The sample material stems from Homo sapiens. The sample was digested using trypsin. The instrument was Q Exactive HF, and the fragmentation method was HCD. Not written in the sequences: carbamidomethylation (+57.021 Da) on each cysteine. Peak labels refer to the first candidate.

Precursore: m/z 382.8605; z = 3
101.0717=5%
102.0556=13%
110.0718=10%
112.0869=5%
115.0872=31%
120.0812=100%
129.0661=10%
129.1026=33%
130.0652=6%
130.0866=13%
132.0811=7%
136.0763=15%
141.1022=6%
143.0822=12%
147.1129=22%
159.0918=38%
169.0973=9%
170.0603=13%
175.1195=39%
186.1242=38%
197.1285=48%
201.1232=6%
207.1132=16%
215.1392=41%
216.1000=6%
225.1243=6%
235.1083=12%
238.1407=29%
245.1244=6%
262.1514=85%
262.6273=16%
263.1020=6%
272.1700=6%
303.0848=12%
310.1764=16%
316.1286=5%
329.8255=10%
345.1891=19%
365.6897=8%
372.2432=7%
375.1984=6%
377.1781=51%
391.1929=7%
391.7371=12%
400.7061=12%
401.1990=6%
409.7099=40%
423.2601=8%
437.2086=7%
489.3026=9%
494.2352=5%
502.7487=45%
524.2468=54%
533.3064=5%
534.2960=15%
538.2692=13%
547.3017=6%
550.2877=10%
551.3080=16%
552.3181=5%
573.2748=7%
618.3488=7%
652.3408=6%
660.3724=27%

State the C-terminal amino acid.
Residue: arginine (R).

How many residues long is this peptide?
Residues: 10.

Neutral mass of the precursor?
The m/z less the proton mass (1.00728), all multiplied by 3, is 1145.560 Da.

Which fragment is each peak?
175.1195 [y1 +R] | 238.1407 [y4 2+ +SGR] | 345.1891 [y6 2+ +VD] | 409.7099 [y7 2+ +E] | 502.7487 [y8 2+ +W] | 538.2692 [y9 2+ +A] | 143.0822 [b2 +AA] | 573.2748 [y5-NH3] | 400.7061 [y7-H2O 2+] | 401.1990 [y7-NH3 2+] | 494.2352 [y8-NH3 2+] | 115.0872 [a2] | 102.0556 [Imm-E] | 112.0869 [Imm-R-NH3] | 159.0918 [Imm-W]

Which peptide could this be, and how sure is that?
AAWEVDSGRR, probability 99%

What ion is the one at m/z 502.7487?
Assignment for m/z 502.7487: y8 2+, i.e. the last 8 residues (WEVDSGRR), charge 2+.

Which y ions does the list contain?
y1, y4, y6, y7, y8 and y9.